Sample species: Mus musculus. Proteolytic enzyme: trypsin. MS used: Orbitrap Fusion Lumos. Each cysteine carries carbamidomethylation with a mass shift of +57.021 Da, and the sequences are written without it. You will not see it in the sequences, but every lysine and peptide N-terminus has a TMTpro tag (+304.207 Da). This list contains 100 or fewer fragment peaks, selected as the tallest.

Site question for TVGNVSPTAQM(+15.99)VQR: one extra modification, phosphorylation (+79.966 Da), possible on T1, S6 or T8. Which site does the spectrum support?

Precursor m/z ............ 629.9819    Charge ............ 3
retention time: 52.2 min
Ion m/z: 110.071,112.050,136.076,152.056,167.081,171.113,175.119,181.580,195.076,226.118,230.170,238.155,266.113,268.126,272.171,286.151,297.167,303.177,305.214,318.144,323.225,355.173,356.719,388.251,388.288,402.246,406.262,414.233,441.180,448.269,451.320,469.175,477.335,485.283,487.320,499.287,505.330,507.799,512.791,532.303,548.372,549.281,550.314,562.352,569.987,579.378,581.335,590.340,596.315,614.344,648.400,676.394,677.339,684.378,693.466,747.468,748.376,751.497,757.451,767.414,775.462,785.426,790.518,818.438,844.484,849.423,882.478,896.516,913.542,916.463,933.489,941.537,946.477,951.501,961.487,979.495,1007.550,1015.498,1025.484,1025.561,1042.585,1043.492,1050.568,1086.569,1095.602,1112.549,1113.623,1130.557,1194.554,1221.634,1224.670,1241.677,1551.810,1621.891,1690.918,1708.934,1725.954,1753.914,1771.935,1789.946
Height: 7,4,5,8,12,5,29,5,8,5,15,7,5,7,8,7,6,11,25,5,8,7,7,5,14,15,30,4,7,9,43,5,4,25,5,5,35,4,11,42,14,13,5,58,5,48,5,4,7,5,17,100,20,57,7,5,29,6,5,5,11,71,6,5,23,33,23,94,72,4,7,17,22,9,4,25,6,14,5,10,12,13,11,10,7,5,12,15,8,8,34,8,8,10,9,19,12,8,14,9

ion(s): y7+ at 849.423 and y8+ at 946.477 | fits: S6 | does not fit: T8. Compatible with b2+ at 505.330, b3+ at 562.352 and b4+ at 676.394: S6. Not compatible: T1. So it is S6: TVGNVS(+79.97)PTAQM(+15.99)VQR.

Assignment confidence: high, 99%
Labelled peaks: b4+ at 676.39 | y7-CH4SO+ at 785.43 | b3+ at 562.35 | y6-CH4SO+ at 684.38 | b2+ at 505.33 | y7+ at 849.42 | b1+ at 406.26 | y6+ at 748.38 | y1+ at 175.12 | tag ion at 305.21 | y4-CH4SO+ at 485.28 | y8-CH4SO+ at 882.48 | b6-H3PO4+ at 844.48 | y8+ at 946.48 | y5+ at 677.34 | b7-H3PO4+ at 941.54 | a4+ at 648.40 | y3+ at 402.25 | y9-H3PO4+ at 1015.50 | y4+ at 549.28 | b8-H3PO4+ at 1042.59 | b9-H3PO4+ at 1113.62 | y2+ at 303.18 | b5+ at 775.46 | b10-H3PO4+ at 1241.68 | y2-NH3+ at 286.15 | b5-H2O+ at 757.45 | b2-H2O+ at 487.32 | a5+ at 747.47 | a2+ at 477.34